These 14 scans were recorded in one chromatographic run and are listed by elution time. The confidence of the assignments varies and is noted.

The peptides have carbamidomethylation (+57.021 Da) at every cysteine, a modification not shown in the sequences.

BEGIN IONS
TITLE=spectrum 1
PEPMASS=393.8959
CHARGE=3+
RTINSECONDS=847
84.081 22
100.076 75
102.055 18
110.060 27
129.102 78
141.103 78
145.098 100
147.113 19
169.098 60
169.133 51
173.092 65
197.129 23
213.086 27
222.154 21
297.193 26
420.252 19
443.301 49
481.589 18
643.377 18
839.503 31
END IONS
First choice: ATPAPVEAPAKK (fairly high, 90%)
Chemical formula: C53H90N14O16
Calculated monoisotopic mass: 1178.6659 Da
Precursor error: -0.0 ppm
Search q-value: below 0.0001
Peak labels:
mz,ion
84.081,Imm-K-NH3
102.055,Imm-E
129.102,y1-H2O
145.098,a2
147.113,y1
173.092,b2
222.154,y4^2
297.193,int(PAK)
420.252,y8^2
443.301,y4
643.377,y6
839.503,y8

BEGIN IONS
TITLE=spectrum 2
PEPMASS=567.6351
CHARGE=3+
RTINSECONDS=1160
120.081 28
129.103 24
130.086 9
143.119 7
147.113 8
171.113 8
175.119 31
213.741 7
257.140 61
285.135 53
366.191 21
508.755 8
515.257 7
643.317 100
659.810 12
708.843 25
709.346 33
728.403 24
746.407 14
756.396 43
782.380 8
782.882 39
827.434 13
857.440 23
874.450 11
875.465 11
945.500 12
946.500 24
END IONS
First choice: RQTEAGLAQNDEIKK (fairly high, 90%)
Chemical formula: C70H121N23O26
Calculated monoisotopic mass: 1699.8853 Da
Precursor error: -1.1 ppm
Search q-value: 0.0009
Peak labels:
mz,ion
129.103,y1-H2O
130.086,y1-NH3
143.119,int(GL-CO)
147.113,y1
171.113,int(GL)
285.135,b5-NH3^2
515.257,b4
643.317,b6
728.403,y6-H2O
746.407,y6
756.396,b7
827.434,b8
857.440,y7-NH3
874.450,y7
945.500,y8

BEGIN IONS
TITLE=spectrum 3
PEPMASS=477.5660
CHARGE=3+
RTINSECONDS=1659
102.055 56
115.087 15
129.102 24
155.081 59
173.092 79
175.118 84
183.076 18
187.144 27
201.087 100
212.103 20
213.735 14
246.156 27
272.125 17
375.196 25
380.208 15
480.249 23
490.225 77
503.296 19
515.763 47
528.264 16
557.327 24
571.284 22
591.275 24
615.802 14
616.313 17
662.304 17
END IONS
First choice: EAAEAAEAERIDR (high, 99%)
Chemical formula: C57H95N19O24
Calculated monoisotopic mass: 1429.6797 Da
Precursor error: -2.5 ppm
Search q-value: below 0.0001
Peak labels:
mz,ion
102.055,a1
173.092,a2
175.118,y1
183.076,b2-H2O
201.087,b2
272.125,b3
380.208,y6^2
480.249,y8^2
515.763,y9^2
571.284,b11^2
615.802,y11^2
Probably co-isolated: KTLVDPNATDEAR (3+), giving y2 246.156, y3 375.196, y4 490.225, b5 557.327, y5 591.275

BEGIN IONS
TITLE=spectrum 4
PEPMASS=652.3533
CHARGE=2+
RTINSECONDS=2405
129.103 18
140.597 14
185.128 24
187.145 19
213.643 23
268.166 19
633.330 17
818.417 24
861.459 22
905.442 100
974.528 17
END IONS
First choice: ALTISGQVSQGSR (fairly high, 90%)
Chemical formula: C53H94N18O20
Calculated monoisotopic mass: 1302.6892 Da
Precursor error: +2.2 ppm
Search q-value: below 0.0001
Peak labels:
mz,ion
185.128,b2
268.166,b3-H2O
633.330,y6
818.417,y8
905.442,y9

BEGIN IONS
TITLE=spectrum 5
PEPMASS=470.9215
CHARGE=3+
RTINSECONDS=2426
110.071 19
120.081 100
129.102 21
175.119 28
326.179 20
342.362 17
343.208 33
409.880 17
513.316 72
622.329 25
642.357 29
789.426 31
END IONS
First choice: AGEKVHFEGLPAR (fairly high, 90%)
Chemical formula: C63H99N19O18
Calculated monoisotopic mass: 1409.7415 Da
Precursor error: +0.8 ppm
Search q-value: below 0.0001
Peak labels:
mz,ion
110.071,Imm-H
120.081,Imm-F
175.119,y1
326.179,y3-NH3
343.208,y3
513.316,y5
622.329,b6
642.357,y6
789.426,y7

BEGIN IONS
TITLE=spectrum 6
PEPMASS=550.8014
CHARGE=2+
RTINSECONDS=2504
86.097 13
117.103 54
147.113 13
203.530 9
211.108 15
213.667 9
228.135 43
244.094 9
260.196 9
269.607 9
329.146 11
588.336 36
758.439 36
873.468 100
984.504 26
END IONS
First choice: VQDGLAQEIK (high, 99%)
Chemical formula: C47H81N13O17
Calculated monoisotopic mass: 1099.5873 Da
Precursor error: +0.8 ppm
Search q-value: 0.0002
Peak labels:
mz,ion
86.097,Imm-L/I
147.113,y1
211.108,b2-NH3
228.135,b2
244.094,int(QD)
260.196,y2
329.146,int(AQE)
588.336,y5
758.439,y7
873.468,y8
984.504,y9-NH3

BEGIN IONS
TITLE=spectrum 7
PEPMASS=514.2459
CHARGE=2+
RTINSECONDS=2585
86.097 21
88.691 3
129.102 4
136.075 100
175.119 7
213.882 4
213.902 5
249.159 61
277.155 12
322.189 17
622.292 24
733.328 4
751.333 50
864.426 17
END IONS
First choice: YLENGEFR (high, 99%)
Chemical formula: C46H66N12O15
Calculated monoisotopic mass: 1026.4771 Da
Precursor error: +0.2 ppm
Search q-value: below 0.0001
Peak labels:
mz,ion
86.097,Imm-L/I
136.075,Imm-Y
175.119,y1
249.159,a2
277.155,b2
322.189,y2
622.292,y5
733.328,y6-H2O
751.333,y6
864.426,y7

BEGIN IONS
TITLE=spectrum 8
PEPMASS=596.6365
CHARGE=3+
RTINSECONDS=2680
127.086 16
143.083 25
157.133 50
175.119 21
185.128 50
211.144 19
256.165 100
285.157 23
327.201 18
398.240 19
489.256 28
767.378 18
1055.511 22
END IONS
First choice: AAIAALTGPQDEAEKM(+15.99)R (fairly high, 90%)
Chemical formula: C74H126N22O27S
Calculated monoisotopic mass: 1786.8883 Da
Precursor error: -0.4 ppm
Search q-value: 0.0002
Peak labels:
mz,ion
143.083,b2
157.133,int(AI-CO)
175.119,y1
185.128,int(AI)
256.165,b3
327.201,b4
398.240,b5
1055.511,y9-CH4SO

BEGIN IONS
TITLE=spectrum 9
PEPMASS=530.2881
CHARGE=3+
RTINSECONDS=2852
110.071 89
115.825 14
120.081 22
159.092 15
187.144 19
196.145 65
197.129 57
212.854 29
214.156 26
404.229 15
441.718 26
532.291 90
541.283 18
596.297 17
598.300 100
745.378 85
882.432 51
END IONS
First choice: TTVWIHSGSNLVFK (low, 60%); alternatively another sequence or form (low, 40%)
Peak labels:
mz,ion
110.071,Imm-H
120.081,Imm-F
159.092,Imm-W
197.129,y3^2
441.718,b8^2
882.432,b8

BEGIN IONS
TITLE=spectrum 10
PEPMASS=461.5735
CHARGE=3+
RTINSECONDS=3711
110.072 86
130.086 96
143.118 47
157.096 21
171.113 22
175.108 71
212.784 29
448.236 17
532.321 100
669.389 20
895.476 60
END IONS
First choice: TTGLDPEHPLFR (fairly high, 90%)
Chemical formula: C62H95N17O19
Calculated monoisotopic mass: 1381.6990 Da
Precursor error: -0.2 ppm
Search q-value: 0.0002
Peak labels:
mz,ion
110.072,Imm-H
143.118,int(GL-CO)
171.113,int(GL)
175.108,a2
448.236,y7^2
532.321,y4
669.389,y5
895.476,y7

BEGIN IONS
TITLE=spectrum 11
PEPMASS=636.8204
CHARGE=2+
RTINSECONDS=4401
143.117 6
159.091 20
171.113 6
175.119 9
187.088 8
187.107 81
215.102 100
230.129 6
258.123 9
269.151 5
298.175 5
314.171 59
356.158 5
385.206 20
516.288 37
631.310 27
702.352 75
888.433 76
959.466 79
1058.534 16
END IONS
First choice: DVVAWADANGVR (high, 99%)
Chemical formula: C55H85N17O18
Calculated monoisotopic mass: 1271.6258 Da
Precursor error: +0.3 ppm
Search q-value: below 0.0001
Peak labels:
mz,ion
143.117,int(VA-CO)
159.091,Imm-W
171.113,int(VA)
175.119,y1
187.107,a2
215.102,b2
230.129,int(AW-CO)
258.123,int(AW)
314.171,b3
385.206,b4
516.288,y5
631.310,y6
702.352,y7
888.433,y8
959.466,y9
1058.534,y10

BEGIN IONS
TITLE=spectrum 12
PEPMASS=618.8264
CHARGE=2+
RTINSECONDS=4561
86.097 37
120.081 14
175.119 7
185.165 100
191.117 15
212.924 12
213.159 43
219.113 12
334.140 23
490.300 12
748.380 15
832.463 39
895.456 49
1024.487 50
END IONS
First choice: VLEFEETLTR (high, 99%)
Chemical formula: C55H89N13O19
Calculated monoisotopic mass: 1235.6398 Da
Precursor error: -1.2 ppm
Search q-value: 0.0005
Peak labels:
mz,ion
86.097,Imm-L/I
120.081,Imm-F
175.119,y1
185.165,a2
213.159,b2
490.300,y4
748.380,y6
895.456,y7
1024.487,y8

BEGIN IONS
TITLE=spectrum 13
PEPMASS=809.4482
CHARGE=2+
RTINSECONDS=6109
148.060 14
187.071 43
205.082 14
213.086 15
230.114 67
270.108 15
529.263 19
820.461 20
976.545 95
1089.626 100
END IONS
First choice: GETQILGVTTLNMLK (fairly high, 90%)
Chemical formula: C70H124N18O23S
Calculated monoisotopic mass: 1616.8807 Da
Precursor error: +0.7 ppm
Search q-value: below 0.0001
Peak labels:
mz,ion
187.071,b2
230.114,int(TQ)
270.108,b3-H2O
529.263,b5
820.461,y7
976.545,y9
1089.626,y10

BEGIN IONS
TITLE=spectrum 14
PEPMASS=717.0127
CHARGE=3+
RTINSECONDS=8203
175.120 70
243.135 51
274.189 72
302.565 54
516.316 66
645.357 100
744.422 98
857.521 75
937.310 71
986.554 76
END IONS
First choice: SDM(+15.99)VDDEEILELVELEVR (fairly high, 90%)
Chemical formula: C90H149N21O37S
Calculated monoisotopic mass: 2148.0144 Da
Precursor error: +0.9 ppm
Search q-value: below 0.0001
Peak labels:
mz,ion
175.120,y1
243.135,int(EI)
274.189,y2
516.316,y4
645.357,y5
744.422,y6
857.521,y7
937.310,b8
986.554,y8

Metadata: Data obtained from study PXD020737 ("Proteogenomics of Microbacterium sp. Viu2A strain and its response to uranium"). Sample source (organism): Microbacterium sp. Conditions of this sample: strain: Viu2A. The proteins had been digested by trypsin. The experiment used Q Exactive HF as its mass spectrometer.